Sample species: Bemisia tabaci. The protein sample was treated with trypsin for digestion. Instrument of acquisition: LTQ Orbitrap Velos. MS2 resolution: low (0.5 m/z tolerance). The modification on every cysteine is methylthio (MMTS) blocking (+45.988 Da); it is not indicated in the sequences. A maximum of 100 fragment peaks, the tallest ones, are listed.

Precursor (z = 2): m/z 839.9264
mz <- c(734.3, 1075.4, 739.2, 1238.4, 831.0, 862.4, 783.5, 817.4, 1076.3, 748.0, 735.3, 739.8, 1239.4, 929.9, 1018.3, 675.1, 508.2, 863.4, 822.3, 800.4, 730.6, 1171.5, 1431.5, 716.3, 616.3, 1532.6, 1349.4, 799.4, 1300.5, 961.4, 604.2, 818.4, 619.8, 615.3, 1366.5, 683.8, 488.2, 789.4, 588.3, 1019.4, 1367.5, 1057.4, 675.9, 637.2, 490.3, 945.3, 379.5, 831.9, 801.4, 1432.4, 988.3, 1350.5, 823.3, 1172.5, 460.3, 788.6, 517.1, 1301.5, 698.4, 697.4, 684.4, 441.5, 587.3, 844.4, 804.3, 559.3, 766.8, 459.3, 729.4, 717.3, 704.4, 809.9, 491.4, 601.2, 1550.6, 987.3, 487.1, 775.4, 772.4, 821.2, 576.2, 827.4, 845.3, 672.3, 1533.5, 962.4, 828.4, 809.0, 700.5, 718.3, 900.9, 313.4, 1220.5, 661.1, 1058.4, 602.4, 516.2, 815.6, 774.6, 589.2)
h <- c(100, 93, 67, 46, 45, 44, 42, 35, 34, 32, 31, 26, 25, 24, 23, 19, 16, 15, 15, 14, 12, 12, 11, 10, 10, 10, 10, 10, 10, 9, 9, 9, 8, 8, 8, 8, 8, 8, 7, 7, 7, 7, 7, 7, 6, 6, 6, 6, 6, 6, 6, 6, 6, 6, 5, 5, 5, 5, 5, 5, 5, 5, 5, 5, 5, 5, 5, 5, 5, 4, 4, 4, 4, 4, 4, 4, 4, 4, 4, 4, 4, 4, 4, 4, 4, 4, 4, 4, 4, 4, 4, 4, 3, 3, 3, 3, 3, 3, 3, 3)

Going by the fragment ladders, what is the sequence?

The precursor at m/z 839.9264 with charge 2+ has a neutral mass of 1677.838 Da.

y ions in order from the C-terminus, measured from water plus a proton (19.018):
y ion 508.2: +489.2 = an unassigned stretch
y ion 637.2: +129.0 = E
y ion 734.3: +97.1 = P
y ion 862.4: +128.1 = K/Q
y ion 961.4: +99.0 = V
y ion 1018.3: +56.9 = G
y ion 1075.4: +57.1 = G
y ion 1238.4: +163.0 = Y
y ion 1366.5: +128.1 = K/Q
Going from the last y ion to the whole peptide (MH+): 312.3 = possibly C(+45.99) + Y, or R + R (order not shown)

b ladder as read from the N-terminus, with a proton (1.007) as the base:
b ion 604.2: +603.2 = an unassigned stretch
b ion 661.1: +56.9 = G
b ion 817.4: +156.3 = possibly R, or G + V (order not shown)
b ion 945.3: +127.9 = K/Q
b ion 1171.5: +226.2 = possibly E + P, or L/I + L/I (order not shown)
b ion 1300.5: +129.0 = E
b ion 1431.5: +131.0 = M
b ion 1532.6: +101.1 = T
MH+ less water exceeds the last b ion by 128.2, corresponding to K/Q

That gives {312.3}(K/Q)YGGV(K/Q)PEEMT(K/Q); these steps do not settle the rest.

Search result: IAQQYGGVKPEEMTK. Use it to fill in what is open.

IAQ accounts for the 312.3 gap (calc. 312.180).
Total: 1677.840 Da calculated, 1677.838 Da from the precursor.

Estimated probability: 0.99
Peak assignments: y4 (508.2) | a5 (576.2) | b5 (604.2) | y11^2+ (619.8) | y5 (637.2) | b6 (661.1) | y12^2+ (683.8) | b13^2+ or y6-18 (716.3) | y6 (734.3) | y6 isotope (735.3) | y13^2+ (748.0) | y14^2+ (783.5) | b8-18 (799.4) | b8-17 (800.4) | b8-17 isotope (801.4) | b8 (817.4) | b8 isotope (818.4) | precursor-18^2+ (831.0) | y7-18 (844.4) | y7 (862.4) | y7 isotope (863.4) | b9 (945.3) | y8 (961.4) | y8 isotope (962.4) | y9 (1018.3) | y9 isotope (1019.4) | y10-18 (1057.4) | y10 (1075.4) | y10 isotope (1076.3) | b11 (1171.5) | b11 isotope (1172.5) | y11-18 (1220.5) | y11 (1238.4) | y11 isotope (1239.4) | b12 (1300.5) | b12 isotope (1301.5) | y12-17 (1349.4) | y12-17 isotope (1350.5) | y12 (1366.5) | y12 isotope (1367.5) | b13 (1431.5) | b13 isotope (1432.4) | b14 (1532.6) | b14 isotope (1533.5)